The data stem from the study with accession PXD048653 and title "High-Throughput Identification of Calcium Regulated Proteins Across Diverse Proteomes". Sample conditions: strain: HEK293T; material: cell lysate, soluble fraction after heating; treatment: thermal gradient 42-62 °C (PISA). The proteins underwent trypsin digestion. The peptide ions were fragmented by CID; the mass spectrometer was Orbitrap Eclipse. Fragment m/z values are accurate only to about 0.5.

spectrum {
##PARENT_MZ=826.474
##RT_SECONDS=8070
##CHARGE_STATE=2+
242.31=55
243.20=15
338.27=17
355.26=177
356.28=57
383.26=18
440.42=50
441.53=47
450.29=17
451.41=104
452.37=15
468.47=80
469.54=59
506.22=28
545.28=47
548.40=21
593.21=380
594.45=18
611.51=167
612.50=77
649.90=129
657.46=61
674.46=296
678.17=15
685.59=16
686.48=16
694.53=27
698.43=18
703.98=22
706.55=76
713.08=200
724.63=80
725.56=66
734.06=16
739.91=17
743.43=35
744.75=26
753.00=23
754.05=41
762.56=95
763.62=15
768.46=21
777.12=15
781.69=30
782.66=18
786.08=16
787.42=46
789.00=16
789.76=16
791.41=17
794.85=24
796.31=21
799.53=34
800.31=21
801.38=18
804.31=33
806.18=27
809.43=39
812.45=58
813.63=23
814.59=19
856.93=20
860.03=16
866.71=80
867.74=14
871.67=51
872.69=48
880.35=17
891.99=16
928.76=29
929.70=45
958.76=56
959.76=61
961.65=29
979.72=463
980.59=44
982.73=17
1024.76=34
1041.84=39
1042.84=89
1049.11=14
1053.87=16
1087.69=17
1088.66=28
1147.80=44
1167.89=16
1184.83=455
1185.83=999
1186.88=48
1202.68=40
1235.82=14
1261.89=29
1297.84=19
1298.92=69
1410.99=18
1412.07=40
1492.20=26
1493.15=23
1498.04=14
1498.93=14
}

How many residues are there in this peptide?
11 amino acid residues.

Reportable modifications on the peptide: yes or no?
Yes, this peptide carries carbamidomethylation on C10 and a TMTpro tag on K11.

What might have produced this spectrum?
LQLLPESFIC(+57.02)K(+304.21) (0.99)

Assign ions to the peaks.
1184.83 y7
593.21 y7++
355.26 b3
611.51 y2
451.41 y1 or b4-NH3
468.47 b4
724.63 y3
612.50 y2 M+1
356.28 b3 M+1
958.76 y5
242.31 b2
871.67 y4
440.42 a4
1041.84 b9
1024.76 b9-NH3
781.69 b7
928.76 b8
694.53 b6
548.40 b5-NH3
782.66 b7 M+1

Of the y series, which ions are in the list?
y2, y3, y4, y5 and y7.

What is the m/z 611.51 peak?
m/z 611.51 represents y2, namely the last 2 residues (CK), charge 1+.

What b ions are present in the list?
b2, b3, b4, b6, b7, b8 and b9.

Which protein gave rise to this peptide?
F-box only protein 7 (FBXO7, Q9Y3I1), residues 277 to 287.